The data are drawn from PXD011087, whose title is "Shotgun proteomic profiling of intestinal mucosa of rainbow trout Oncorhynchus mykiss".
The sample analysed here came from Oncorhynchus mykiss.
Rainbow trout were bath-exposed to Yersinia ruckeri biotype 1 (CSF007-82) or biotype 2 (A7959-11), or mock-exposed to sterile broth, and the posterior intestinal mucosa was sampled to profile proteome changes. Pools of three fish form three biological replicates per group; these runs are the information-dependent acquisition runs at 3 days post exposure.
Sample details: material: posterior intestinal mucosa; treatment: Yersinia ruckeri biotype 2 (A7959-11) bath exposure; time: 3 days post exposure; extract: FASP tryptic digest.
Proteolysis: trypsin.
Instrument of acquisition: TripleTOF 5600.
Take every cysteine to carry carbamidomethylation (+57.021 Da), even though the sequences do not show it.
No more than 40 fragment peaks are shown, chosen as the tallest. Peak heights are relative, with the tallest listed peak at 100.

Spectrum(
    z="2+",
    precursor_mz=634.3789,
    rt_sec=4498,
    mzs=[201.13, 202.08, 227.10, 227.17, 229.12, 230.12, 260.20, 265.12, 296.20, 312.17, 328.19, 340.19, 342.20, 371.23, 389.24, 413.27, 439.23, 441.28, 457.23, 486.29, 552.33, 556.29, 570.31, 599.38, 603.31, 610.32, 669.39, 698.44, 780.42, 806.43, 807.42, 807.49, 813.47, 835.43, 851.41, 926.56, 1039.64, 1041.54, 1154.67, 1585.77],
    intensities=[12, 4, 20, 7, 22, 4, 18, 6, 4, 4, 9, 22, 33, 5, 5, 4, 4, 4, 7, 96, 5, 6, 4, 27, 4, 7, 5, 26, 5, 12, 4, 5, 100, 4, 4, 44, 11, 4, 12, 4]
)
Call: LDILDVLPEIK, probability 99%
Modified residues: none
Chemical formula: C59H102N12O18
Assigned peaks: 260.20 = y_2 +IK; 389.24 = y_3 +E; 486.29 = y_4 +P; 599.38 = y_5 +L; 698.44 = y_6 +V; 813.47 = y_7 +D; 926.56 = y_8 +L; 1039.64 = y_9 +I; 1154.67 = y_10 +D; 229.12 = b_2 +LD; 342.20 = b_3 +I; 570.31 = b_5 +LD; 669.39 = b_6 +V; 371.23 = y_3-18; 201.13 = a_2; 227.10 = internal PE; 227.17 = internal IL; 328.19 = internal LDV; 340.19 = internal LPE; 457.23 = internal DILD